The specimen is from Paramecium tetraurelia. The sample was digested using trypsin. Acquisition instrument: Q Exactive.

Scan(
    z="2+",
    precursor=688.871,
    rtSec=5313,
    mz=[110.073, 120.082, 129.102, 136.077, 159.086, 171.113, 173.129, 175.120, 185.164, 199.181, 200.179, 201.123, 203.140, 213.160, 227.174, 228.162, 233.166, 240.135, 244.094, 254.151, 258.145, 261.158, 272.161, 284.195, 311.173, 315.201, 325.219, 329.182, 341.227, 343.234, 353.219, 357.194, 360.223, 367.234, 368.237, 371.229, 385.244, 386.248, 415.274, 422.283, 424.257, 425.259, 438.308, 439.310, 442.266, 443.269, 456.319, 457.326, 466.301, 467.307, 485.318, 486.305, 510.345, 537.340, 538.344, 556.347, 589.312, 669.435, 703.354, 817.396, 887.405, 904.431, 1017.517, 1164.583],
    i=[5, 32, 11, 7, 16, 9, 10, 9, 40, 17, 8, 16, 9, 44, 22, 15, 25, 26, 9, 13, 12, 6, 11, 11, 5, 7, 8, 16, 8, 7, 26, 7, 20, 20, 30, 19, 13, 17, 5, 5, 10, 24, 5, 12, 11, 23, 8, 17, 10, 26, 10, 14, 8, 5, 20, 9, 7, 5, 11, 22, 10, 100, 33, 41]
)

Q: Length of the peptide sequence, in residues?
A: Residue count: 12.

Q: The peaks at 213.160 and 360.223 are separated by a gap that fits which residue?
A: That is a gap of 147.063, so it matches phenylalanine (F) (residue mass 147.068).

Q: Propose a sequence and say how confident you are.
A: LVFISNNCPTIR, confident

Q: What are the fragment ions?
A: y1 175.12, y4 486.31, y5 589.31, y6 703.35, y7 817.40, y8 904.43, y9 1017.52, y10 1164.58, b2 213.16, b3 360.22, y8-NH3 887.41, a2 185.16, F immonium 120.08

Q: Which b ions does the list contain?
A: b2 and b3.

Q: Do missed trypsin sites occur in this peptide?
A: There are none.

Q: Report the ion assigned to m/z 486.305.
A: m/z 486.305 is y4: the last 4 residues (PTIR), charge 1+.